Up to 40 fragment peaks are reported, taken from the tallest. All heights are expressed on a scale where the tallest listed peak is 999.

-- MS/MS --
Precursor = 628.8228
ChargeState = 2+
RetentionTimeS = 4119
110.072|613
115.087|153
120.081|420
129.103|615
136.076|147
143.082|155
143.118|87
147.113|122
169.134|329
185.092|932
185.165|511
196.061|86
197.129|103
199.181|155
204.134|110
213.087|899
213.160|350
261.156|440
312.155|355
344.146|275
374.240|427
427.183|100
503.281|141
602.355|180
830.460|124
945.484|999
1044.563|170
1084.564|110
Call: DPVDEVVELGGK
Confidence: 99%
Intensity explained: 69% | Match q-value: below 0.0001 | Precursor neutral mass: 1255.631 Da
Fragment ions: y1-H2O+ 129.103, y1+ 147.113, int(PV-CO) 169.134, a2+ 185.092, int(PV) 197.129, y2+ 204.134, b2+ 213.087, y3+ 261.156, b3+ 312.155, int(VDE) 344.146, y4+ 374.240, b4+ 427.183, y5+ 503.281, y6+ 602.355, y8+ 830.460, y9+ 945.484, y10+ 1044.563

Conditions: The sample was sourced from Microbacterium sp. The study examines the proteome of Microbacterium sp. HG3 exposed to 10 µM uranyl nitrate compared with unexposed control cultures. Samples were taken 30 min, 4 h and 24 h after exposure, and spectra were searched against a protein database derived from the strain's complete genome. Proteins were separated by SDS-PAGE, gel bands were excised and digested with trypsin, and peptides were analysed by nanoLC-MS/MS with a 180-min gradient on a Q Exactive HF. Recorded for this sample: strain: HG3. Enzymatic digestion was performed using trypsin. Instrument | Q Exactive HF.